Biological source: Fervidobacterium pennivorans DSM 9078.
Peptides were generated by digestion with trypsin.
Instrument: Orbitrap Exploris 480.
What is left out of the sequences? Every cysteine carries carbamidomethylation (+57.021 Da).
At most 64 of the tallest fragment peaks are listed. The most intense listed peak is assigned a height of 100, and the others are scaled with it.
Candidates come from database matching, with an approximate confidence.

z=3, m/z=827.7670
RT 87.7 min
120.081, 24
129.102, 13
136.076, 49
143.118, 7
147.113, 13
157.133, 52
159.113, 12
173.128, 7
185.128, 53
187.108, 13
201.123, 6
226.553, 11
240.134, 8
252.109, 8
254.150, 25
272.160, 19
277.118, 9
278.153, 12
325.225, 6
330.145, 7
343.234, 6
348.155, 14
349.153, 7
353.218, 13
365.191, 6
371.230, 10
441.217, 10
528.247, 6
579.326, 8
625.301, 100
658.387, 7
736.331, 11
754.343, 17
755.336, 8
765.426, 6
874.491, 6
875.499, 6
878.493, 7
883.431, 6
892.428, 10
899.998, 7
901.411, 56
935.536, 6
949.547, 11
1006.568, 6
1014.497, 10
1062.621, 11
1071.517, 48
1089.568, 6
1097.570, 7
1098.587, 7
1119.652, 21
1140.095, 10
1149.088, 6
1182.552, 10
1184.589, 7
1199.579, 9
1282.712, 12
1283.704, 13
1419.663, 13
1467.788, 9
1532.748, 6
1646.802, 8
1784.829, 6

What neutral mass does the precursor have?
It comes to 2480.279 Da, via (m/z − 1.00728) × 3.

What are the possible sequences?
IASVLTIHNLGYQGIFEPSYMK 99%

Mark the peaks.
120.08 is imm. F; 129.10 is y1-H2O; 136.08 is imm. Y; 147.11 is y1; 157.13 is a2; 159.11 is internal-SV-CO; 185.13 is b2; 187.11 is internal-SV; 252.11 is internal-HN; 254.15 is b3-H2O; 272.16 is b3; 277.12 is internal-FE; 278.15 is y2; 330.15 is internal-PSY-H2O; 343.23 is a4; 348.16 is internal-PSY; 349.15 is internal-GYQ; 353.22 is b4-H2O; 365.19 is internal-IHN; 371.23 is b4; 441.22 is y3; 528.25 is y4; 625.30 is y5; 736.33 is y6-H2O; 754.34 is y6; 883.43 is y15-H2O^2; 892.43 is y15^2; 901.41 is y7; 949.55 is b9; 1014.50 is y8; 1062.62 is b10; 1071.52 is y9; 1119.65 is b11; 1149.09 is y20^2; 1182.55 is y10-NH3; 1199.58 is y10; 1282.71 is b12; 1419.66 is y12; 1467.79 is b14; 1532.75 is y13; 1646.80 is y14

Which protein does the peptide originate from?
Glycogen synthase (glgA, H9UAQ9), residues 163 to 184.

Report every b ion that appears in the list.
b2, b3, b4, b9, b10, b11, b12 and b14.

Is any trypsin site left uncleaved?
No.